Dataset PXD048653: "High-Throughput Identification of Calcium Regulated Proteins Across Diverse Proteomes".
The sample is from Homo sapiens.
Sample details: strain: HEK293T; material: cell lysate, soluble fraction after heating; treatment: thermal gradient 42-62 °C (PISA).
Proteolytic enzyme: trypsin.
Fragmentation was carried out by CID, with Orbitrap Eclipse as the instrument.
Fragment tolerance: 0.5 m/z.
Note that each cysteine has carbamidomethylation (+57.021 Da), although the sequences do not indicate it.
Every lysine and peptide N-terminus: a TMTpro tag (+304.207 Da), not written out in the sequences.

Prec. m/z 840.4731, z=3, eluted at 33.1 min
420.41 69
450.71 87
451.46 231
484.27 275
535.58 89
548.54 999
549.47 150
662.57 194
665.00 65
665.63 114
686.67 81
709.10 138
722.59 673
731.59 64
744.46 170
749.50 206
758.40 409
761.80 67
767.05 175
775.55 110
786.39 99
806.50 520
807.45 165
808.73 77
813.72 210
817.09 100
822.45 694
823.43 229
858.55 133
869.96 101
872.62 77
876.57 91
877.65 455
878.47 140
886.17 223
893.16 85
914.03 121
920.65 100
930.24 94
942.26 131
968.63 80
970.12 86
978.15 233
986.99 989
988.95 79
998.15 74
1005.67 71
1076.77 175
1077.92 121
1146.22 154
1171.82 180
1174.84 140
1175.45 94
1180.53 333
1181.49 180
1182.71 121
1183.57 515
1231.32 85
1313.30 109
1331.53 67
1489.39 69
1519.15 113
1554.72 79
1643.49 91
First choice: KTESFQNAQAGSNPK - firm
PTMs: only the fixed ones | Elemental formula: C91[13C]21H182N24[15N]6O34 | Precursor error: +0.5 ppm | Matched intensity: 54% | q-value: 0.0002 | Species: Homo sapiens | Observed mass: 2518.397 Da
Fragment assignments: 451.46: y1, 548.54: y2, 662.57: y3, 749.50: y4, 806.50: y5, 877.65: y6, 1005.67: y7, 1076.77: y8, 665.63: b6 2+, 722.59: b7 2+, 758.40: b8 2+, 822.45: b9 2+, 886.17: b11 2+, 986.99: b13 2+, 731.59: y4-H2O, 920.65: b12-H2O 2+, 549.47: y2 13C, 807.45: y5 13C, 878.47: y6 13C, 1077.92: y8 13C